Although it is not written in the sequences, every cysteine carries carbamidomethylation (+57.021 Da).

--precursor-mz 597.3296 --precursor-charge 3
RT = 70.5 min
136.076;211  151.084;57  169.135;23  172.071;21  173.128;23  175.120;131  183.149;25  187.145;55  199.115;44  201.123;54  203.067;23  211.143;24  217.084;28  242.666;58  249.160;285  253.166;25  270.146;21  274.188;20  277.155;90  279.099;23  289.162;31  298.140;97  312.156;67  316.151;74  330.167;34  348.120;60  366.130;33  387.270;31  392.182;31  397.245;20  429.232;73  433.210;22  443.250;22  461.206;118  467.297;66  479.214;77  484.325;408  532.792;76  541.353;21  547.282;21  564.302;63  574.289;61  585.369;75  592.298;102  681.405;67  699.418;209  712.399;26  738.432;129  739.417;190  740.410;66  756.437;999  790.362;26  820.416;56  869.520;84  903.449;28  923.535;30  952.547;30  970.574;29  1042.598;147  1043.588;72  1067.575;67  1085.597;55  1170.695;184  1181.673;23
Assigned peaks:
y1 +R: 175.120
y2 +V: 274.188
y3 +L: 387.270
y4 +P: 484.325
y4++: 242.666
y5 +T: 585.369
y6 +N: 699.418
y7 +G: 756.437
y8 +I: 869.520
y9 +T: 970.574
y10 +D: 1085.597
b2 +IY: 277.155
b3 +D: 392.182
b4 +S: 479.214
b5 +I: 592.298
b7 +LD: 820.416
y4-NH3: 467.297
y6-H2O: 681.405
y7-H2O: 738.432
y7-NH3: 739.417
b4-H2O: 461.206
b5-H2O: 574.289
b8-H2O: 903.449
a2: 249.160
a5: 564.302
internal-GN: 172.071
internal-SI-CO: 173.128
internal-PL-CO: 183.149
internal-SI: 201.123
internal-DS: 203.067
internal-PL: 211.143
internal-DT: 217.084
internal-YD: 279.099
internal-DSI-H2O: 298.140
internal-LDT-H2O: 312.156
internal-DSI: 316.151
internal-LDT: 330.167
internal-YDS-H2O: 348.120
internal-YDS: 366.130
internal-DSIL: 429.232
internal-ILDT: 443.250
imm. Y: 136.076
Shortlist:
- IYDSILDTIGNTPLVR: secure
Error: +2.7 ppm
Intensity explained: 80%
Cleavages seen: 14 of 15
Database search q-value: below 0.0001
Organism: Brucella abortus
Observed mass: 1788.967 Da

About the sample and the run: The sample was taken from Brucella abortus. Conditions of this sample: strain: 104-M; material: cells. The enzyme used for digestion was trypsin. Acquisition was done on Q Exactive.